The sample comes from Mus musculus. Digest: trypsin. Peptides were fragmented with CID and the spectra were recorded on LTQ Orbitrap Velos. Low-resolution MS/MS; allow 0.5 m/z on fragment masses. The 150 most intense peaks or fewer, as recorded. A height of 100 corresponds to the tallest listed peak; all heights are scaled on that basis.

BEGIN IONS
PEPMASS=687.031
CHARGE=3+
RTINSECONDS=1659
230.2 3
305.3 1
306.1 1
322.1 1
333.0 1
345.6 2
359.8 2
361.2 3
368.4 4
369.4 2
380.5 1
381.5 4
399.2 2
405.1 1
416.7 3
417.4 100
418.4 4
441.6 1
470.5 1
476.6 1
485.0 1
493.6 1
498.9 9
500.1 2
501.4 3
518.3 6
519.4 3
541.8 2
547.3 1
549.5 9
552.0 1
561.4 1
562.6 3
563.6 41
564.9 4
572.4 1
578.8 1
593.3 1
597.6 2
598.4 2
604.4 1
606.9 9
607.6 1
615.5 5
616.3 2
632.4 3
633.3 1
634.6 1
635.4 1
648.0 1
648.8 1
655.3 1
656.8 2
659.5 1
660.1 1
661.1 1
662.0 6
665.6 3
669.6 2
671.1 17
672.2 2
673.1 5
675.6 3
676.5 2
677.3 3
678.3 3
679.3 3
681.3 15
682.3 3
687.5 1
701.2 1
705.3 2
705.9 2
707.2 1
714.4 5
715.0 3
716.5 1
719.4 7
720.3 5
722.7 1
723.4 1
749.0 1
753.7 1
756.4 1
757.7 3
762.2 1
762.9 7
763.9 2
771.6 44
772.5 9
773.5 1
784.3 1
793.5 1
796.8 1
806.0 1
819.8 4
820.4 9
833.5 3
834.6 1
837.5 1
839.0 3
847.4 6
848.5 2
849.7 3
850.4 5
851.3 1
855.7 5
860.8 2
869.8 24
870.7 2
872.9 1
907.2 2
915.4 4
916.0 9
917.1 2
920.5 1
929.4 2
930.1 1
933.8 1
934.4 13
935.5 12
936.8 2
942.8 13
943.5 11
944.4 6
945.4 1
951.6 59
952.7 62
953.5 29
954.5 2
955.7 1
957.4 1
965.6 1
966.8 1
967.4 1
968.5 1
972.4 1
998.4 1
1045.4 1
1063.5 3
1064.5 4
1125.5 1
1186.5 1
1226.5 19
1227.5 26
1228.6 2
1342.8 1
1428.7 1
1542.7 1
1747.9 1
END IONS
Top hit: [+229.1629]-MK[+229.1629]DYESQSNPVFR
Certainty: secure, 99%
Calculated mass: 2058.0610 Da; Explained intensity: 43%; Protein: Chloride channel CLIC-like protein 1 (Clcc1, Q99LI2); Residues: 86-98; Species: Mus musculus; Neutral mass: 2058.071 Da
Annotation: [(359.8, "b2++"), (361.2, "b1"), (417.4, "b3++"), (498.9, "b4++"), (518.3, "y4"), (519.4, "y4 isotope"), (563.6, "b5++"), (606.9, "b6++"), (632.4, "y5"), (633.3, "y5 isotope"), (671.1, "b7++"), (681.3, "prec-H2O+++"), (705.3, "b8-H2O++"), (714.4, "b8++"), (719.4, "y6"), (771.6, "b9++"), (833.5, "b3"), (834.6, "b3 isotope"), (847.4, "y7"), (848.5, "y7 isotope"), (869.8, "b11++"), (934.4, "y8"), (942.8, "b12++"), (1063.5, "y9"), (1226.5, "y10")]